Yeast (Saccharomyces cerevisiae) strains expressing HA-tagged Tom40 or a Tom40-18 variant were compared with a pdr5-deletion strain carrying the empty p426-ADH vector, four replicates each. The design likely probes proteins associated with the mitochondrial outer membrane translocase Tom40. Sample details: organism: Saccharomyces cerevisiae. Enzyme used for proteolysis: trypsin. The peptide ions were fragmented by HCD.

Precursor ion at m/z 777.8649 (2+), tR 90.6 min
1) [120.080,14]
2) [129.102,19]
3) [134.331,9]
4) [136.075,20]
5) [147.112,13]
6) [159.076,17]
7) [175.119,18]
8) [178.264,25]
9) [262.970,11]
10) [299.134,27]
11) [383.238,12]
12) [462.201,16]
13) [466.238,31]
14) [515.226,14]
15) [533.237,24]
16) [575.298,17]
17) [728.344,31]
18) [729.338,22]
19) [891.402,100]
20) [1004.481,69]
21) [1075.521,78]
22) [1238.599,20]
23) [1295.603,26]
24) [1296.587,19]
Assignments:
175.119	y1
466.238	y3
728.344	y5
891.402	y6
1004.481	y7
1075.521	y8
1238.599	y9
1295.603	y10
159.076	b2
299.134	b4-H2O
462.201	b5-H2O
533.237	b6-H2O
120.080	imm F
136.075	imm Y
Suggested sequence: SATGYAIYFDYQR
Probability correct: 99%
Not ruled out: n/a
Modifications: none
Formula: C72H99N17O22
Monoisotopic mass: 1553.7151 Da
Mass error: +0.1 ppm
Intensity explained: 75%
Bonds covered: 9 of 12
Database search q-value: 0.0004
Measured neutral mass: 1553.715 Da
Order taken from the database: S1-A2, F9-D10, Y11-Q12